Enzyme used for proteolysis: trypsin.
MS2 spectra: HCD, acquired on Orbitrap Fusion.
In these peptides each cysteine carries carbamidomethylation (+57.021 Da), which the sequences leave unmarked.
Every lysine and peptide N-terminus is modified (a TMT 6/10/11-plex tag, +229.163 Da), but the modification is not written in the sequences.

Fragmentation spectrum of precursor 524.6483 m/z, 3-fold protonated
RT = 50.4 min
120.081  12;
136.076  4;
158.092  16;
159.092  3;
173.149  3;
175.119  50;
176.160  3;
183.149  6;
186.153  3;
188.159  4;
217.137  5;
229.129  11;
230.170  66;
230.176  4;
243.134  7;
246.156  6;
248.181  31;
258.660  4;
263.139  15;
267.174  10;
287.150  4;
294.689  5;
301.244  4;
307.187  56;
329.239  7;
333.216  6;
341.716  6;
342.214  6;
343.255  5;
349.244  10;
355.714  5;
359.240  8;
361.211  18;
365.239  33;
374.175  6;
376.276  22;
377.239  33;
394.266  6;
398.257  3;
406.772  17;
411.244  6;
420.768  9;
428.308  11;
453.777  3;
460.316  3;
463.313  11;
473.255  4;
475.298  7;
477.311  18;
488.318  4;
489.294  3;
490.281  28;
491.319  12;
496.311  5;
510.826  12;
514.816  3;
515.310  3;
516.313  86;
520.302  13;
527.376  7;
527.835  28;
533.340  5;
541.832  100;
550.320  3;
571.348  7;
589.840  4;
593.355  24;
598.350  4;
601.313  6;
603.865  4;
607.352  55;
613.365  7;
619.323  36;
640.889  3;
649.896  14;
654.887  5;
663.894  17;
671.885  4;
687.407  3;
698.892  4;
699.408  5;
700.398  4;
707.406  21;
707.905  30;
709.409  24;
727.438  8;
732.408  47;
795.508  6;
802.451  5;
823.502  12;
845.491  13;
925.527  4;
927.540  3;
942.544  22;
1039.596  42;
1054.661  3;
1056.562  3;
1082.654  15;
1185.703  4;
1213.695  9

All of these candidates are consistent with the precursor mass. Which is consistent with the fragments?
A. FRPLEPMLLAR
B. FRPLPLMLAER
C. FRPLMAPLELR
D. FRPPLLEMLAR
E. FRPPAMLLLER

D, i.e. FRPPLLEMLAR.

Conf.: 0.99
Fragment matches: b7++ at 541.832; b2-NH3 at 516.313; whole tag at 230.170; b3-NH3++ at 307.187; b8++ at 607.352; y1 at 175.119; y6 at 732.408; y9 at 1039.596; y5 at 619.323; b1 at 377.239; y4 at 490.281; y8 at 942.544; b6++ at 477.311; b9++ at 663.894; y1-NH3 at 158.092; b7 at 1082.654; y9++ at 520.302; y7 at 845.491; b5-NH3 at 823.502; imm. F at 120.081; y2-NH3 at 229.129; b2++ at 267.174; a1 at 349.244; b8 at 1213.695; b5++ at 420.768; y3 at 359.240; int. LE at 243.134; b3-NH3 at 613.365; y2 at 246.156; y5-H2O at 601.313; y3-NH3 at 342.214; int. LEM at 374.175; b4-NH3++ at 355.714; b10++ at 699.408; b9-H2O++ at 654.887; b2 at 533.340; y10-NH3++ at 589.840; a8 at 1185.703; y4-NH3 at 473.255; y10++ at 598.350; b2-NH3++ at 258.660; int. PPLLE at 550.320; a7 at 1054.661